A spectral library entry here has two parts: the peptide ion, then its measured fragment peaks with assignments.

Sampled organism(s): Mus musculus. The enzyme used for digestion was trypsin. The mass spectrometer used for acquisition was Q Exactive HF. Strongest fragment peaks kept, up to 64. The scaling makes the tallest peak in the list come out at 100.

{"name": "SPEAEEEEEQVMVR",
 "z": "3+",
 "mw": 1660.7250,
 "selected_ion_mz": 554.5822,
 "mz": [101.071,102.055,120.081,129.066,129.102,143.118,171.113,173.128,175.119,183.113,185.092,201.123,207.113,227.103,235.107,240.098,241.082,242.186,250.147,254.149,255.145,258.109,259.093,263.103,272.160,274.187,282.181,298.139,307.676,314.134,327.700,350.134,354.214,363.218,371.192,385.172,402.234,405.227,412.753,427.183,472.287,481.276,499.287,504.296,514.215,571.356,582.323,600.336,614.312,615.326,632.355,643.259,672.403,699.401,729.341,743.442,761.397,768.426,772.301,786.435,842.511,876.408,901.342,963.442],
 "rel": [5.3,28.3,49.6,4.3,17.8,6.8,11.5,8.7,18.3,4.1,5.5,5.8,23.2,3.8,9.6,4.7,7.2,4.2,4.2,4.1,17.2,5.2,7.0,5.6,3.8,10.0,3.9,4.1,5.6,4.8,6.8,3.8,3.9,4.4,6.7,4.7,10.7,33.3,8.5,3.8,15.0,6.3,100.0,26.5,8.9,3.8,10.7,12.7,9.8,7.0,16.7,8.9,15.3,8.2,18.3,4.4,7.0,5.6,8.3,7.3,7.5,5.6,6.0,7.6],
 "assignment": ["immonium Q","immonium E","","","","","","","y1","","b2","","","","","","","","","","","","","","","y2","","int. PEA","","b3","","","","","","b4","","y3","","int. PEAE","","","","y4","b5","","","","","y5-17","y5","b6","","","","","y6","","b7","","","","b8",""]}
Certainty: 99%

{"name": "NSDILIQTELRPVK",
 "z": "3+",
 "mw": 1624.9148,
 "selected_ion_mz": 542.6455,
 "mz": [101.071,110.072,120.081,129.066,129.102,130.086,141.103,147.113,157.061,173.128,174.087,175.118,199.180,201.123,202.083,221.129,227.175,229.118,230.114,242.150,249.124,253.046,299.098,303.951,305.132,343.233,347.678,412.735,476.782,477.276,485.786,581.261,598.870,609.258,610.366,611.352,612.417,623.277,655.414,658.392,722.337,736.366,756.447,835.434,842.511,970.566,1083.651],
 "rel": [19.7,13.9,50.0,19.9,66.7,21.3,17.7,56.1,47.8,16.7,52.1,14.7,86.2,58.1,56.4,81.9,52.2,25.2,21.9,23.2,47.8,14.5,13.9,52.5,18.1,17.1,97.4,14.8,18.5,25.8,25.1,25.7,100.0,25.4,16.3,36.3,16.9,21.1,47.1,15.8,14.5,54.3,20.2,25.8,95.1,69.0,24.8],
 "assignment": ["immonium Q","","","","y1-18","y1-17","","y1","","","a2","","","","b2","","","","","","","","b3-18","","","y3","","","y8-18^2","y8-17^2","y8^2","","y10^2","","","","y5","","y11^2","","","","y13^2","","y7","y8","y9"]}
Certainty: 99%